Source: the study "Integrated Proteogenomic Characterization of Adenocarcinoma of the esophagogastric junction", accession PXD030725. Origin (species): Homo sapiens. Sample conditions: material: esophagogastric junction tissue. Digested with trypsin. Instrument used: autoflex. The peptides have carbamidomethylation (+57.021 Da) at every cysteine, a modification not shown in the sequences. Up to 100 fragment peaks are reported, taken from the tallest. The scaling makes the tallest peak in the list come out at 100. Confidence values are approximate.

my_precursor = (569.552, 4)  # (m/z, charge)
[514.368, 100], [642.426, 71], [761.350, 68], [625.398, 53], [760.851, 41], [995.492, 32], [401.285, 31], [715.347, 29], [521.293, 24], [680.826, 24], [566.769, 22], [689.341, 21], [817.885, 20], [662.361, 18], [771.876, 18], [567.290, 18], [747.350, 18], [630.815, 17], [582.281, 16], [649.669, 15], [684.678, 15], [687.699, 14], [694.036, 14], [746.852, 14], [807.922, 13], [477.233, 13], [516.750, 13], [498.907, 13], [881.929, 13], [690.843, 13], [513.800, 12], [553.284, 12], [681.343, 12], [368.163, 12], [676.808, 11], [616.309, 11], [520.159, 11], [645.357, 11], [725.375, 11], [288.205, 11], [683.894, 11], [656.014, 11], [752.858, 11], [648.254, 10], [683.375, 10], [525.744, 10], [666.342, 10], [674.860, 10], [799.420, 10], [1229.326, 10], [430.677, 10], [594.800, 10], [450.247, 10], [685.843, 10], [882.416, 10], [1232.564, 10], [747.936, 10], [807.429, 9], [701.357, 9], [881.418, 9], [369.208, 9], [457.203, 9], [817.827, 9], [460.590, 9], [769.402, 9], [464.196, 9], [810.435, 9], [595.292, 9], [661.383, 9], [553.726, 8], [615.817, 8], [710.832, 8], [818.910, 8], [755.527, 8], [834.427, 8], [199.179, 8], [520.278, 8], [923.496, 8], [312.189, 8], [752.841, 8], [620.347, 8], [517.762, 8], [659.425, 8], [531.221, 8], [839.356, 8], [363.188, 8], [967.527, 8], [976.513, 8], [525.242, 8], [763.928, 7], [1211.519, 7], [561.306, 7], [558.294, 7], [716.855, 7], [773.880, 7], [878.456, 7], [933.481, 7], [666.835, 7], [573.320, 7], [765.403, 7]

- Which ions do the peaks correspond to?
  y2: 288.205
y3: 401.285
y4: 514.368
y5: 642.426
y6: 755.527
y13++: 807.429
y15++: 878.456
b3: 312.189
b5: 520.278
b7: 662.361
b10: 995.492
b11++: 566.769
b12++: 616.309
b13++: 680.826
b14++: 760.851
b16++: 881.418
y5-NH3: 625.398
y8-H2O++: 513.800
y12-NH3++: 725.375
y14-NH3++: 834.427
b6-H2O: 573.320
internal ECLQ: 531.221
b14++ iso1: 761.350

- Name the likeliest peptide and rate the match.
  TPLHAAAFADHVECLQLLLR
Est. probability: 0.99

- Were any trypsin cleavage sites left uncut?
  Zero missed sites.

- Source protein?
  Serine/threonine-protein phosphatase 6 regulatory ankyrin repeat subunit B (ANKRD44, Q8N8A2), residues 841 to 860.

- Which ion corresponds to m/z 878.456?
  m/z 878.456 represents y15++, namely the last 15 residues (AAFADHVECLQLLLR), charge 2+.

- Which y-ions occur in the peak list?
  y2, y3, y4, y5, y6, y13 and y15.